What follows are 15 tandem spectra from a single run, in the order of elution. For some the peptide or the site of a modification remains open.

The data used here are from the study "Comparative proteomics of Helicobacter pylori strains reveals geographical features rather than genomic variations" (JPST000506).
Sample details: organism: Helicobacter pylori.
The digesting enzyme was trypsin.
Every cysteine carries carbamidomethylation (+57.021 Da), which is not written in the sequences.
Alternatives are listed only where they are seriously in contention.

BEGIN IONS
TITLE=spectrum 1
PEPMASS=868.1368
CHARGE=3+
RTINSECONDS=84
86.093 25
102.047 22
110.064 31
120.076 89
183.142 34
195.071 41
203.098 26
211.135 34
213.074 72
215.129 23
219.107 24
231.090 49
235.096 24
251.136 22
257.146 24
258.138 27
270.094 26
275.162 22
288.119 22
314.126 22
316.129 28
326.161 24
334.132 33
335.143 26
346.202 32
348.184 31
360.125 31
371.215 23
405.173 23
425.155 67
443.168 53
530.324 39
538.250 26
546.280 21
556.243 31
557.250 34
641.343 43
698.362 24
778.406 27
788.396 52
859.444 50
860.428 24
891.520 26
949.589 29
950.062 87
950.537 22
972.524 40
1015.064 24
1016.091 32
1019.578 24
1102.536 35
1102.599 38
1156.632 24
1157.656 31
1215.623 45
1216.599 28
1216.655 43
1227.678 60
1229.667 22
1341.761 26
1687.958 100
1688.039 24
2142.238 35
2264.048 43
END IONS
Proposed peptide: ETETLMPLPIHLAHQLTFALAQK 90%
Assignments:
346.202: y3 +AQK
530.324: y5 +AL
891.520: y8 +LTF
1019.578: y9 +Q
1156.632: y10 +H
1227.678: y11 +A
1687.958: y15
1015.064: y18++ +MPL
2142.238: y19 +L
258.138: y2-NH3
443.168: b4-H2O
203.098: a2
86.093: immonium L/I

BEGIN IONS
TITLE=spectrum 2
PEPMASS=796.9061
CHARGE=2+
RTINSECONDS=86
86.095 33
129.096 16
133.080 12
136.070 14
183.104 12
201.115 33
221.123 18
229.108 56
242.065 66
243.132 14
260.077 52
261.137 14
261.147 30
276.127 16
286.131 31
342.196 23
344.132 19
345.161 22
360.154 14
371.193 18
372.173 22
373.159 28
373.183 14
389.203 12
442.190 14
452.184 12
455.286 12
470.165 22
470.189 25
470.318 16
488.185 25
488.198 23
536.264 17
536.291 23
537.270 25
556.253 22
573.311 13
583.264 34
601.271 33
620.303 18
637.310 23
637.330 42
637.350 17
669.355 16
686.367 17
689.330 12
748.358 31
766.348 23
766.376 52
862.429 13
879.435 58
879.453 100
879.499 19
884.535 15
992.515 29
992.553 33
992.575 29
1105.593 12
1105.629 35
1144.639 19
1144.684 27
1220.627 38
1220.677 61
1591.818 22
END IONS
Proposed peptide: GSDIDLILETFQNK 90%
Assignments:
536.291: y4
637.330: y5 +T
766.376: y6 +E
879.453: y7 +L
992.553: y8 +I
1105.629: y9 +L
488.198: b5
601.271: b6 +L
620.303: y5-NH3
748.358: y6-H2O
862.429: y7-NH3
470.189: b5-H2O
583.264: b6-H2O
455.286: internal IDLI
86.095: immonium L/I

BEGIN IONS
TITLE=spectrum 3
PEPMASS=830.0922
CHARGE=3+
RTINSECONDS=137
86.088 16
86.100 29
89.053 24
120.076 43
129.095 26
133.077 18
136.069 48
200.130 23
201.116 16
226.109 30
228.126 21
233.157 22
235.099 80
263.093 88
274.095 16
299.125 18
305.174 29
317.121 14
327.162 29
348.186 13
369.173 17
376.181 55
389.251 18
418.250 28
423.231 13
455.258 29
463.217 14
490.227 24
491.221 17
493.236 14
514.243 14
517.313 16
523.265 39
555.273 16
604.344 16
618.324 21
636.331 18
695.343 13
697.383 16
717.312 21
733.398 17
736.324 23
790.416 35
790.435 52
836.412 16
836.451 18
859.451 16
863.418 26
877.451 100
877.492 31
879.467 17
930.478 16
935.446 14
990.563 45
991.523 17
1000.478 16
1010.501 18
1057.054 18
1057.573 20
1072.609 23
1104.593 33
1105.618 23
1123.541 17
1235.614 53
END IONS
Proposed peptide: DFIFLKPQTYMNLSGESVLSAK 90%
Assignments:
733.398: y7
790.435: y8 +G
877.451: y9 +S
990.563: y10 +L
1104.593: y11 +N
1235.614: y12 +M
618.324: y12++
1057.054: y19++
376.181: b3 +DFI
523.265: b4 +F
636.331: b5 +L
859.451: y9-H2O
348.186: a3
455.258: internal KPQT
490.227: internal PQTY

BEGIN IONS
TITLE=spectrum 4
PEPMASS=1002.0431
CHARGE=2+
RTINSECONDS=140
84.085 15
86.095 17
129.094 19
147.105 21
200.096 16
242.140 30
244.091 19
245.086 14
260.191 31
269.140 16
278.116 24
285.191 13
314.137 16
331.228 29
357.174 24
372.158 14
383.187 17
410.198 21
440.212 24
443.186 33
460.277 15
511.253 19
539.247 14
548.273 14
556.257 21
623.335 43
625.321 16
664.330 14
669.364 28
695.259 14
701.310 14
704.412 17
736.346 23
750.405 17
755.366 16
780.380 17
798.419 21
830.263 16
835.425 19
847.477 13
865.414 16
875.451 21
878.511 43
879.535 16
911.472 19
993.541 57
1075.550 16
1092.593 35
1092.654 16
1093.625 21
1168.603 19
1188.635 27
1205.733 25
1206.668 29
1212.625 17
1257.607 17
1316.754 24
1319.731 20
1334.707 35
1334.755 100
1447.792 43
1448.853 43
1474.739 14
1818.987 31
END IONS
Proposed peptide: IAGANEIEIVDRVYEALK 99%
Assignments:
331.228: y3 +ALK
460.277: y4 +E
623.335: y5 +Y
878.511: y7 +RV
993.541: y8 +D
1092.593: y9 +V
1334.755: y11 +EI
1447.792: y12 +I
1818.987: y16
669.364: b7
911.472: b9 +EI
410.198: b5-NH3
539.247: b6-NH3
780.380: b8-H2O
357.174: internal NEI
86.095: immonium L/I

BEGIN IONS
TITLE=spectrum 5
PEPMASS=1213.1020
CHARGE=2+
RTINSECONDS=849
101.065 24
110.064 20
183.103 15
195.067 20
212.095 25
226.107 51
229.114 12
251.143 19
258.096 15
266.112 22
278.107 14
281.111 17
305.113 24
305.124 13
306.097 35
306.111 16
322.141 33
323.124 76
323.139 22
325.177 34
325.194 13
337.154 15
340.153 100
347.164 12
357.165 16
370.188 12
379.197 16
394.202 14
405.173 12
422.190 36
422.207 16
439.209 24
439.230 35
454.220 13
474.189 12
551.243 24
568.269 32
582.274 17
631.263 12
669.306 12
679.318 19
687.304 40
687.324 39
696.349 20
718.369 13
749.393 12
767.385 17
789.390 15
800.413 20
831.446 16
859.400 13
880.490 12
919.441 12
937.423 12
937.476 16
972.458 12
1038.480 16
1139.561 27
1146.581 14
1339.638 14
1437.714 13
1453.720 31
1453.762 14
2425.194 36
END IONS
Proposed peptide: NPQVEQYLNSLTTHLHQAFGQ 90%
Assignments:
422.207: y4
687.324: y6 +HQ
800.413: y7 +L
937.476: y8 +H
1139.561: y10 +TT
1453.720: y13 +NSL
439.230: b4
568.269: b5 +E
859.400: b7 +QY
405.173: y4-NH3
718.369: y13-H2O++
323.139: b3-NH3
551.243: b5-NH3
679.318: b6-NH3
2425.194: precursor

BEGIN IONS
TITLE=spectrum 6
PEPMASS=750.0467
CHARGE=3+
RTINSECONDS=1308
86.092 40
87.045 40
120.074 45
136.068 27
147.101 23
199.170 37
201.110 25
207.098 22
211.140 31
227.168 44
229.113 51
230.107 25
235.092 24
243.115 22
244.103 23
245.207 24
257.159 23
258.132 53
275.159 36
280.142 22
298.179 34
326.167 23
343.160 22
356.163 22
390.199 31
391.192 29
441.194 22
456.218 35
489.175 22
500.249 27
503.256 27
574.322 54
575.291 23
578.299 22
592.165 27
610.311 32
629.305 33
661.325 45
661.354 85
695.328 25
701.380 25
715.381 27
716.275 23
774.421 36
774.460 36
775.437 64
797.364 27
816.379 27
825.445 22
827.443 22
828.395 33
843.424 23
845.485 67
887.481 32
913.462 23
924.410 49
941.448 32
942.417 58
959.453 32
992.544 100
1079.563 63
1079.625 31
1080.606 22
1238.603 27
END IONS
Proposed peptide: IIDNSSNQSPISFALSALDQK 90%
Assignments:
390.199: y3 +DQK
574.322: y5 +AL
661.354: y6 +S
774.421: y7 +L
845.485: y8 +A
992.544: y9 +F
1079.563: y10 +S
959.453: b9
941.448: b9-H2O
942.417: b9-NH3
1238.603: b12-H2O
298.179: internal SPI
343.160: internal IDN

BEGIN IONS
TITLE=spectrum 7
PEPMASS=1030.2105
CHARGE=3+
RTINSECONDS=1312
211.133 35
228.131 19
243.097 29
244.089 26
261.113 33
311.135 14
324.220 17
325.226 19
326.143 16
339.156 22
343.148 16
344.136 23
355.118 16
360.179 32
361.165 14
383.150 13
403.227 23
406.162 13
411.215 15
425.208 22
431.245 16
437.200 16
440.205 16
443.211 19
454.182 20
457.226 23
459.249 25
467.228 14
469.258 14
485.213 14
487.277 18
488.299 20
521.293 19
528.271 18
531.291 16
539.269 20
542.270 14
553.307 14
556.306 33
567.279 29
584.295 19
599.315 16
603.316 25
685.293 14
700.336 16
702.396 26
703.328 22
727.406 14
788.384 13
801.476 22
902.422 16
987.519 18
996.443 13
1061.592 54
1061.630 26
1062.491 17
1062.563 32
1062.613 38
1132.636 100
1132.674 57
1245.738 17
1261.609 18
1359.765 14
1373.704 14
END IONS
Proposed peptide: GALNEVPIIYNQTSTQNIAPYVVDEVLK 90%
Assignments:
488.299: y4
702.396: y6 +VD
801.476: y7 +V
1061.592: y9 +PY
531.291: y9++
1132.636: y10 +A
1359.765: y12 +NI
987.519: y26+++
584.295: b6
467.228: b5-H2O
567.279: b6-NH3
556.306: a6
443.211: internal VVDE
457.226: internal DEVL
703.328: internal PYVVDE

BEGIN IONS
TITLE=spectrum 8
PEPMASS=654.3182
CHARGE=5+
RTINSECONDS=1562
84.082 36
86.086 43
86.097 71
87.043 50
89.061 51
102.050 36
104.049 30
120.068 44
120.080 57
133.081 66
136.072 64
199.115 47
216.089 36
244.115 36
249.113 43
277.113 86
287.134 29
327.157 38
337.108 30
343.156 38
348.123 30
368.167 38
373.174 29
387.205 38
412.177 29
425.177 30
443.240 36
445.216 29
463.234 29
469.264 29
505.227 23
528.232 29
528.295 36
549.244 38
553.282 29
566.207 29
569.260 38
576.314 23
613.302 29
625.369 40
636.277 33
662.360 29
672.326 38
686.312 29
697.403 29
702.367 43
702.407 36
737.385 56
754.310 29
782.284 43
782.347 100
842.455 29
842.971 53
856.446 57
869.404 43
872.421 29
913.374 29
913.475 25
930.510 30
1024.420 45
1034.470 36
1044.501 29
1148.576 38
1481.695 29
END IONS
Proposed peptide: MRDYSELEIFEGNPLDKWNDIIFHASK 60%
Assignments:
702.407: y6
930.510: y8 +DI
737.385: y12++
842.455: y14++ +PL
1024.420: b8
569.260: b9++ +I
913.475: y8-NH3
1481.695: y25-H2O++
84.082: immonium K-NH3
86.097: immonium L/I
120.080: immonium F

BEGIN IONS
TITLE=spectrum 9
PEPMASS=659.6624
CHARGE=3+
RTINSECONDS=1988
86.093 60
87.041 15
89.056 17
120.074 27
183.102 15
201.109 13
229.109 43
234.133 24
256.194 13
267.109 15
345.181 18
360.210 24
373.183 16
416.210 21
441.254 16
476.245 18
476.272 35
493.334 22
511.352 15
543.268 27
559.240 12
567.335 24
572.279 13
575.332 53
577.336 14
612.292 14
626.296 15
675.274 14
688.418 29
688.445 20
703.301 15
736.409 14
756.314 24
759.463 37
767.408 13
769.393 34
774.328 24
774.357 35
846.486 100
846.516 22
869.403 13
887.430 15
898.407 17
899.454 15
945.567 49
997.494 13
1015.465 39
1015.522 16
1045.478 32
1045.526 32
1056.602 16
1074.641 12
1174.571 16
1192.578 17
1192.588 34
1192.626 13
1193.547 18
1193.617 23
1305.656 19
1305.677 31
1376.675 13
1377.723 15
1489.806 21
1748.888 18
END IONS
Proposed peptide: LDAGMLAIFFESDAHALR 90%
Assignments:
567.335: y5
769.393: y7 +SD
1045.526: y9 +FE
1192.578: y10 +F
1305.656: y11 +I
1376.675: y12 +A
1489.806: y13 +L
1748.888: y16 +AGM
1174.571: y10-H2O
767.408: b8-H2O

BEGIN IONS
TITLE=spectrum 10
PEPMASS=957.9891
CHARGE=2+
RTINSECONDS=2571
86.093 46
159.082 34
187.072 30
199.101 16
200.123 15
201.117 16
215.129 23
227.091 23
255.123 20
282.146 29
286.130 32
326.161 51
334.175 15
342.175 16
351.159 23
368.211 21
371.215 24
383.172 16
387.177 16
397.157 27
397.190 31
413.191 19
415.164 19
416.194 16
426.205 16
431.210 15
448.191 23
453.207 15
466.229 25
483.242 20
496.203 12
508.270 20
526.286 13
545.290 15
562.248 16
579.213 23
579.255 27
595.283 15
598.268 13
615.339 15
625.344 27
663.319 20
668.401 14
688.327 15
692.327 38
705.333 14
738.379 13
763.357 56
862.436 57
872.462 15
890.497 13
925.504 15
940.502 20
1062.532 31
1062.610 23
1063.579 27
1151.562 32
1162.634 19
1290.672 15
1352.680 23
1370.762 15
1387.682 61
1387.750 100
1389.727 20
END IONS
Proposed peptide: EGLDLPEVSLVAIMDADK 90%
Assignments:
579.255: y5
692.327: y6 +I
763.357: y7 +A
862.436: y8 +V
1062.532: y10 +SL
1290.672: y12 +EV
187.072: b2 +EG
282.146: b3-H2O

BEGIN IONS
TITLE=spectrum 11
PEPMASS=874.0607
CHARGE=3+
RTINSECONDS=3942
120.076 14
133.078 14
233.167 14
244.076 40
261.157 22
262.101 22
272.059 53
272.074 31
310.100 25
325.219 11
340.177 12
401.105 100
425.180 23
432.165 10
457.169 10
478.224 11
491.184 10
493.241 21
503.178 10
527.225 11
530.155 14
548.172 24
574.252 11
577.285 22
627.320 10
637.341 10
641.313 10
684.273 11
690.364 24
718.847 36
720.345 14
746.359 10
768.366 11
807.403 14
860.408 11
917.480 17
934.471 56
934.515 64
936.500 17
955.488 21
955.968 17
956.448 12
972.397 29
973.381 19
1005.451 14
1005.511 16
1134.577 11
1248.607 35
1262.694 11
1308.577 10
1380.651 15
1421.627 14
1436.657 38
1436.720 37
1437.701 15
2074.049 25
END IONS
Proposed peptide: [Gln->pyro-Glu]-QCEFYNFLVGMNEAPFICNRK 99%
Assignments:
577.285: y4
690.364: y5 +I
934.471: y7 +PF
1005.511: y8 +A
1134.577: y9 +E
1248.607: y10 +N
1436.657: y12 +GM
718.847: y12++
768.366: y13++ +V
955.488: y16++ +NFL
272.074: b2 +[Gln->pyro-Glu]-QC
401.105: b3 +E
548.172: b4 +F
917.480: y7-NH3
244.076: a2
425.180: internal FYN

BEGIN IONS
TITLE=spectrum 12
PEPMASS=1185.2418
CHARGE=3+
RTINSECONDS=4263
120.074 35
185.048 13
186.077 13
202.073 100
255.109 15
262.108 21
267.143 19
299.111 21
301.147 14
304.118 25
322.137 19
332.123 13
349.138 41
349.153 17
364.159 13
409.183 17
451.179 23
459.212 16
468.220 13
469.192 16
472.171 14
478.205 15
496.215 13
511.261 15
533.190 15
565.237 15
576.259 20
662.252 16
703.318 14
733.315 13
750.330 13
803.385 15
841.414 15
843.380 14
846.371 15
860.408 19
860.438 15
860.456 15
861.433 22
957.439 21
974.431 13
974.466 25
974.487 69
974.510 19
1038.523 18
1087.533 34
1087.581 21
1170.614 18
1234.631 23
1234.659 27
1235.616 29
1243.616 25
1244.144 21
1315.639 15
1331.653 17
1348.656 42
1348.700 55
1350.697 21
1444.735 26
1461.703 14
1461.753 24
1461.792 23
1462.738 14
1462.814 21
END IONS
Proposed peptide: SNFFNSASNVFTYGAGSDLLLNFINGGSNQNRK 90%
Assignments:
860.438: y8
974.466: y9 +N
1087.581: y10 +I
1234.631: y11 +F
1348.656: y12 +N
1461.753: y13 +L
1243.616: y23++
349.153: b3 +SNF
496.215: b4 +F
957.439: y9-NH3
1331.653: y12-NH3
1444.735: y13-NH3
332.123: b3-NH3
478.205: b4-H2O
750.330: b7-H2O
468.220: a4
322.137: internal TYG
409.183: internal NFF

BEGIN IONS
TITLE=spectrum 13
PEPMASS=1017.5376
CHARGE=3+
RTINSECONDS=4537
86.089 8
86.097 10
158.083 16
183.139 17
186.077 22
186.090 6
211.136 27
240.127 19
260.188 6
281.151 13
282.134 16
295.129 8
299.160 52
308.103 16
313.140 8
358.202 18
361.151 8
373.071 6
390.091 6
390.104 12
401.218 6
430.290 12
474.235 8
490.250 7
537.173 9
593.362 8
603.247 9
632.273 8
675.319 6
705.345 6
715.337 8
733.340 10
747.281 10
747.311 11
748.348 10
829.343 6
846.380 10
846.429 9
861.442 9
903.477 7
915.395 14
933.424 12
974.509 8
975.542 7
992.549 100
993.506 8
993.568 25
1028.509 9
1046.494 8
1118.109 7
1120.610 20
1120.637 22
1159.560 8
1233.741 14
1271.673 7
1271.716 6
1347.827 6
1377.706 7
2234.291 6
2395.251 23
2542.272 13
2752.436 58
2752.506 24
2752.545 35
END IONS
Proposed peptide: NALPLFCNDVSLLSCILKPSQSYGILK 90%
Assignments:
593.362: y5
992.549: y9
1120.637: y10 +K
1233.741: y11 +L
1118.109: y20++
2395.251: y21 +C
2542.272: y22 +F
1271.673: y22++
2752.436: y24 +PL
186.090: b2 +NA
747.311: internal PLFCND
86.097: immonium L/I

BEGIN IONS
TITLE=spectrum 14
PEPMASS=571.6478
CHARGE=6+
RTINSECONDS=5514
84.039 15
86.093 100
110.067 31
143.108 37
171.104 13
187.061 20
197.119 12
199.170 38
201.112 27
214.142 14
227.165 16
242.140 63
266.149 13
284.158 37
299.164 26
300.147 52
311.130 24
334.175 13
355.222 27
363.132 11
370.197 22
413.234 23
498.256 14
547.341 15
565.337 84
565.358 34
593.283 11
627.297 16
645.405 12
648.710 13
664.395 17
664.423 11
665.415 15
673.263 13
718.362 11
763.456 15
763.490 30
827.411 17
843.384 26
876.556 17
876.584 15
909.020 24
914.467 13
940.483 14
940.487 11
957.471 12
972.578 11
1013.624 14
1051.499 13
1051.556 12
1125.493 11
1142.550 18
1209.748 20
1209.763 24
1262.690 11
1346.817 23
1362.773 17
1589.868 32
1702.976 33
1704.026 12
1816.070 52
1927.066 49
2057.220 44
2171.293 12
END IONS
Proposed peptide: GIQAQETDLGELIIQLINEHPVHIVVPAIHK 90%
Assignments:
565.337: y5
664.423: y6 +V
763.490: y7 +V
876.556: y8 +I
1013.624: y9 +H
1209.748: y11 +PV
1346.817: y12 +H
1589.868: y14 +NE
1702.976: y15 +I
1816.070: y16 +L
972.578: y17++ +Q
648.710: y17+++
2057.220: y18 +I
843.384: b8
1142.550: b11 +LGE
1927.066: y17-NH3
1125.493: b11-NH3
645.405: internal PVHIVV

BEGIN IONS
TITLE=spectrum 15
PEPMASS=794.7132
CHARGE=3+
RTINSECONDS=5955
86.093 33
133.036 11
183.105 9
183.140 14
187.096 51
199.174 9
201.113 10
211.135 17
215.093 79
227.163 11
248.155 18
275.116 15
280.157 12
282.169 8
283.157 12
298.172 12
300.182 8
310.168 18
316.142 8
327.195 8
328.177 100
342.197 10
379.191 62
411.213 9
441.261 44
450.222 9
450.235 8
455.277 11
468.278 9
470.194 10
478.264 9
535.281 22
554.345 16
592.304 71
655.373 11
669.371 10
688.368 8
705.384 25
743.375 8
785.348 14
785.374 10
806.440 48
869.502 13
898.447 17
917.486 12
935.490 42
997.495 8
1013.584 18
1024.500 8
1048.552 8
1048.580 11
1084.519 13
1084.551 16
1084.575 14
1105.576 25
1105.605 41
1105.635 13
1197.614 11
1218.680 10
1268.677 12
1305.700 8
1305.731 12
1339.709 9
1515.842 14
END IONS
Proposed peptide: [Gln->pyro-Glu]-QVVCAASDGATAALSVISYLEHH 90%
Assignments:
785.348: y6
898.447: y7 +I
997.495: y8 +V
1084.551: y9 +S
1197.614: y10 +L
1268.677: y11 +A
1339.709: y12 +A